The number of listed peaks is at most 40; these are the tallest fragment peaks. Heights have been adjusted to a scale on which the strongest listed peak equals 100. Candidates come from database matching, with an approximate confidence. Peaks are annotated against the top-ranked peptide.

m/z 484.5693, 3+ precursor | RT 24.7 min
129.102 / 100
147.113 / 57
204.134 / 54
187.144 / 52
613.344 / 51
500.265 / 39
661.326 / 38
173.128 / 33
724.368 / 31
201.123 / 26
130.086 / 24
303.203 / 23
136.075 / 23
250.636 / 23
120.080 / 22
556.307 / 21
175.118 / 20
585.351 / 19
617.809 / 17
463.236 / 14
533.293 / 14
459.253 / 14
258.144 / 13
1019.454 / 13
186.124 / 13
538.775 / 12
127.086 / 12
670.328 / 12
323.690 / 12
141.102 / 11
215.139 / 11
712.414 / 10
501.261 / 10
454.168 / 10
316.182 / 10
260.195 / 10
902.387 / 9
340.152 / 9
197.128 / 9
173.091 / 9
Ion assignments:
147.113  y1+
533.293  y4+
323.690  y5++
538.775  y9++
129.102  y1-H2O+
130.086  y1-NH3+
258.144  y2-H2O+
463.236  p-CH4SO+++
Proposed sequence: M(+15.99)DLTAEELKEEK
P(correct): 90%
Cleavages seen: 4 of 11 | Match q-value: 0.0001 | Neutral mass: 1450.686 Da | Order taken from the database: M1-L3, T4-E7, K9-E11
Looks chimeric with: RPVM(+15.99)IVQGPPGTGK (3+), giving y2+ 204.134, y5+ 459.253, b4+ 500.265, y6+ 556.307, b6+ 712.414

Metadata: organism=Arabidopsis thaliana. The study examines how Rubisco large subunit (RbcL) in Arabidopsis is processed at its N-terminus by chloroplast aminopeptidases (MetAP1C, AMPP2) and the acetyltransferase GNAT7. It asks how disrupting this pathway affects Rubisco assembly, stimulation and stability. This dataset is a quantitative proteome analysis related to AMPP2. The enzyme used for digestion was trypsin. Instrument and fragmentation method: Orbitrap Exploris 480, HCD.